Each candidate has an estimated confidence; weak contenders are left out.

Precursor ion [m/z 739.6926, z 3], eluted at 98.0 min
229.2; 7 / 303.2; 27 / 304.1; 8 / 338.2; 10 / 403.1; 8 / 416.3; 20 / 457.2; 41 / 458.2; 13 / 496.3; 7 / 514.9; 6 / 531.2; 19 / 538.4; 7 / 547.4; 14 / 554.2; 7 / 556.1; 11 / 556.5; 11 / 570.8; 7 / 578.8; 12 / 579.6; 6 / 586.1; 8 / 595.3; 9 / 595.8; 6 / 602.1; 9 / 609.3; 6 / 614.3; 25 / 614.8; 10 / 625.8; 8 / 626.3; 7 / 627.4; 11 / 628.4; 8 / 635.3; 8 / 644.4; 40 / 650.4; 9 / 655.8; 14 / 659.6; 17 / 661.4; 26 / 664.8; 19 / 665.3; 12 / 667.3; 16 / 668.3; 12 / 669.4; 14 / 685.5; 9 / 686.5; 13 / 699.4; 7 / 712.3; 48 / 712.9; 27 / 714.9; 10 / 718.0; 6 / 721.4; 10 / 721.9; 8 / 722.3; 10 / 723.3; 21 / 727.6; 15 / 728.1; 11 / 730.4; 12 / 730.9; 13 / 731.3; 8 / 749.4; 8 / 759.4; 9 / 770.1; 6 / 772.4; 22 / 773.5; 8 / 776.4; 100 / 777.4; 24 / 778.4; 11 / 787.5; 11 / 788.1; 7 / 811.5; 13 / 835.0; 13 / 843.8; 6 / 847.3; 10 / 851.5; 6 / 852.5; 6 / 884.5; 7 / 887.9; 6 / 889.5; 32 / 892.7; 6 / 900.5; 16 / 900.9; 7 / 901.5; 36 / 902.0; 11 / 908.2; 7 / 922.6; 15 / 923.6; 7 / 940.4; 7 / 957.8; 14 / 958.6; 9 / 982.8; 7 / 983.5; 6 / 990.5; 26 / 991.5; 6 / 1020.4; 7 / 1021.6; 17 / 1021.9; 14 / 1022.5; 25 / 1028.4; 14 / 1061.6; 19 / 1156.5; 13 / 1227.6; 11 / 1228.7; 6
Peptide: AAMEQLQQQQATIDNMLQR [firm]
Molecular formula: C90H153N29O32S2 | Monoisotopic mass: 2216.0678 Da | Mass error: -5.3 ppm | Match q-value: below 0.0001 | From protein: Centrosomal protein of 162 kDa (AB1Y20_007827, A0AB34IUW9) | Protein's organism: Prymnesium parvum | Order not fixed by the main ion series: A1-E4, Q5-L6, Q18-R19
Matched peaks:
m/z 303.2: y2
m/z 416.3: y3
m/z 547.4: y4
m/z 661.4: y5
m/z 776.4: y6
m/z 889.5: y7
m/z 990.5: y8
m/z 1061.6: y9
m/z 595.3: y10(2+)
m/z 659.6: y11(2+)
m/z 723.3: y12(2+)
m/z 787.5: y13(2+)
m/z 908.2: y15(2+)
m/z 403.1: b4
m/z 644.4: b6
m/z 772.4: b7
m/z 900.5: b8
m/z 1028.4: b9
m/z 514.9: b9(2+)
m/z 1156.5: b10
m/z 578.8: b10(2+)
m/z 1227.6: b11
m/z 614.3: b11(2+)
m/z 664.8: b12(2+)
m/z 721.4: b13(2+)
m/z 901.5: b16(2+)
m/z 626.3: b6-18
m/z 627.4: b6-17
m/z 712.3: b13-18(2+)
m/z 531.2: b5 or y9(2+)
m/z 773.5: b7 13C
m/z 777.4: y6 13C
m/z 991.5: y8 13C
m/z 1228.7: b11 13C

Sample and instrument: Species: Prymnesium parvum. Experimental condition: strain: 12B1; material: lyophilized cell pellet; extract: tryptic peptides (urea/SDS lysate). Digestion of the proteins employed trypsin. Acquisition details: instrument Orbitrap Fusion, fragmentation CID. Low-resolution MS/MS; allow 0.5 m/z on fragment masses.